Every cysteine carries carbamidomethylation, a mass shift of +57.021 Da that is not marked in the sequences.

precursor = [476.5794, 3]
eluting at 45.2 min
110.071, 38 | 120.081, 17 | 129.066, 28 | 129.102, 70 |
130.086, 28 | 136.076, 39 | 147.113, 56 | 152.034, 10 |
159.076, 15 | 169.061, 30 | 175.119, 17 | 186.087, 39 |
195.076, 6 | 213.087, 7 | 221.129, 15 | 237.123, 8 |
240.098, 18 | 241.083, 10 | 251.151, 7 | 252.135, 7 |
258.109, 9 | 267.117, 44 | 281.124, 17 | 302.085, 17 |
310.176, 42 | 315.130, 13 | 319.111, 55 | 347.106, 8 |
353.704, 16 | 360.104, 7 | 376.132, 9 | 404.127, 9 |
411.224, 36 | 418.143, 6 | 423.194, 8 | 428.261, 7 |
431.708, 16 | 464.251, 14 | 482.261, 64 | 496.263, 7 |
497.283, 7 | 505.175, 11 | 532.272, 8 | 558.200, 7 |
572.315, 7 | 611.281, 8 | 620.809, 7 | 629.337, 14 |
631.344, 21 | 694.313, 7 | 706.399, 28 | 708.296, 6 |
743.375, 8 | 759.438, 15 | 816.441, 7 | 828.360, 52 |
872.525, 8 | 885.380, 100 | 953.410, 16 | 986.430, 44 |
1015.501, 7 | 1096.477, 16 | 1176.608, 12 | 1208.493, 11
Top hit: RLTGSGGNTDIHSL - 0.65
Measured neutral mass: 1426.716 Da
Peak identities: 110.07 Imm-H, 629.34 b7, 743.38 b8, 572.32 b6, 428.26 b4, 497.28 b5-H2O

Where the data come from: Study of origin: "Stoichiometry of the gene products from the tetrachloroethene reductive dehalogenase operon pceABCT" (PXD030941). Peptides were generated by digestion with trypsin. Tandem mass spectra were obtained on Orbitrap Exploris 480.